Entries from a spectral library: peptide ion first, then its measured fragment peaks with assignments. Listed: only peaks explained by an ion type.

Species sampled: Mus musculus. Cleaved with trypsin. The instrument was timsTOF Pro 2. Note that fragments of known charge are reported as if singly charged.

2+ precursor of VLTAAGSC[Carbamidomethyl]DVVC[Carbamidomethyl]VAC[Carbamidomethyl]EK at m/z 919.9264
385.2403 2 b4+
428.2820 4 a5+
436.1815 2 y3+
456.2804 6 b5+
507.2230 8 y4+
513.3005 2 b6+
572.3427 1 a7+
582.3229 3 b7-H2O+
600.3319 2 b7+
606.2908 2 y5+
760.3574 2 b8+
766.3203 11 y6+
865.3909 6 y7+
870.3859 3 y16++
964.4642 2 y8+
974.4615 2 b10+
1055.5137 2 b11-H2O+
1079.4886 2 y9+
1525.6378 7 y14+
1626.6855 13 y15+
1838.8424 100 precursor+
Match confidence: secure, 99%